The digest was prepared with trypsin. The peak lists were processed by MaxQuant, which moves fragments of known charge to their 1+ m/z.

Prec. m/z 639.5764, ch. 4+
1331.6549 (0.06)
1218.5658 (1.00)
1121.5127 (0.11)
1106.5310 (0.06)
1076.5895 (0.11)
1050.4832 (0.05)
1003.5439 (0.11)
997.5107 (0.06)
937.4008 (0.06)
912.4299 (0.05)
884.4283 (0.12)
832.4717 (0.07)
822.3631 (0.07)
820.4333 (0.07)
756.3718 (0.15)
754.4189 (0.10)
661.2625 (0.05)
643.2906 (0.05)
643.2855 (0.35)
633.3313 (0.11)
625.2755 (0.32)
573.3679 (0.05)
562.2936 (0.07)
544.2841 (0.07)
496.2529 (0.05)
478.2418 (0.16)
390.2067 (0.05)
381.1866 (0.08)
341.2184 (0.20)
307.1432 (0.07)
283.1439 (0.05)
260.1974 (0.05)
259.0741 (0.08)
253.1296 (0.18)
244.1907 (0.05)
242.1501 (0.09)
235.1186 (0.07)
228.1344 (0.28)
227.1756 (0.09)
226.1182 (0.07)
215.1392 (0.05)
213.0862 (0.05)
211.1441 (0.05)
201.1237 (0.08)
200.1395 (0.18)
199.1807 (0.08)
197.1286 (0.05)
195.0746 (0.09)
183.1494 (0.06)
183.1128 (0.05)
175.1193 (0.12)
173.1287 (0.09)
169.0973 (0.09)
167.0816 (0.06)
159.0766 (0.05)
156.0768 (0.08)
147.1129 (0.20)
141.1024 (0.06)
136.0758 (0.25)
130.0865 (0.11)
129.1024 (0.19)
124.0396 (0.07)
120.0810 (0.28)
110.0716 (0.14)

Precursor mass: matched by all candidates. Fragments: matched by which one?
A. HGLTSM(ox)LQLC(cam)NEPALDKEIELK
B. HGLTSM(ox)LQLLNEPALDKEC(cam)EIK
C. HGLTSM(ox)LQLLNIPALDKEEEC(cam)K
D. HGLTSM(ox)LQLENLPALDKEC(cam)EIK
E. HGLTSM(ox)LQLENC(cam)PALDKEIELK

Answer: C (HGLTSM(ox)LQLLNIPALDKEEEC(cam)K). Matched b and y ions per candidate: 7 for A, 8 for B, 13 for C, 7 for D and 7 for E.

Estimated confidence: 0.99
Identified fragments: immonium H = 110.0716, y1-H2O = 129.1024, y1-NH3 = 130.0865, int(PA-CO) = 141.1024, y1 = 147.1129, int(PA) = 169.0973, int(IP-CO) = 183.1494, int(LT-H2O) = 197.1286, int(LL-CO) = 199.1807, int(LN-CO) = 200.1395, int(IP) = 211.1441, int(LT) = 215.1392, int(LL) = 227.1756, int(LN) = 228.1344, int(LQ) = 242.1501, y2 = 307.1432, int(LLN) = 341.2184, b5-H2O = 478.2418, b5 = 496.2529, b6-H2O = 625.2755, b6 = 643.2855, b7 = 756.3718, b8-CH4SO = 820.4333, y6 = 822.3631, b8 = 884.4283, y7 = 937.4008, b9 = 997.5107, y8 = 1050.4832, y9 = 1121.5127, y10 = 1218.5658, y11 = 1331.6549